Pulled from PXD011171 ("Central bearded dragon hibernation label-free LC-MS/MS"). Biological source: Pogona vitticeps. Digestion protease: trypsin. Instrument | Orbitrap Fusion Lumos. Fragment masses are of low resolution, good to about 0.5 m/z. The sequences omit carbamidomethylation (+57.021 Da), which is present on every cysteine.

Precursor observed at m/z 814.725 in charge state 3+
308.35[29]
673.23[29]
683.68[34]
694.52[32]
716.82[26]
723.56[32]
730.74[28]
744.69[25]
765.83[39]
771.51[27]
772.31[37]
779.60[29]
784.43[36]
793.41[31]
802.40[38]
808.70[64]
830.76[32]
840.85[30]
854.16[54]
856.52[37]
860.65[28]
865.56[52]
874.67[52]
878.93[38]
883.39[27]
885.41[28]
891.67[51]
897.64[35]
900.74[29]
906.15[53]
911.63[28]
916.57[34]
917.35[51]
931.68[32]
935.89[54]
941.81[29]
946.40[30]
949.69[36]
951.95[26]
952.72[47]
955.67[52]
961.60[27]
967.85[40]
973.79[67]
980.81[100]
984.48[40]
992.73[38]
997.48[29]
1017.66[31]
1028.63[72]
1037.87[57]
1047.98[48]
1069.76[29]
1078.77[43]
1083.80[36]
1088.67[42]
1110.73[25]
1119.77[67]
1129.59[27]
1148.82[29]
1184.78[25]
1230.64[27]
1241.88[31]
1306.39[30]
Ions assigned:
y16-H2O^2: 771.51
precursor-H2O^3: 808.70
y17^2: 854.16
b8: 883.39
y10: 931.68
y19^2: 951.95
y20^2: 980.81
y11: 1028.63
y21^2: 1037.87
y22-H2O^2: 1110.73
y22^2: 1119.77
y12: 1129.59
y13: 1230.64
Rank 1: GM[+15.9949]YDGPVFDLTTTPKGGTPAGSTR (90%)
Modifications: oxidation on M2; Elemental formula: C105H164N28O37S; Theoretical neutral mass: 2441.1533 Da; Share of listed intensity explained: 25%; Backbone bonds with an ion: 10 of 23; Protein: Dihydropyrimidinase-related protein 3 isoform X1 (DPYSL3, A0A6J0UNJ9); Residues: 598-621; Organism: Pogona vitticeps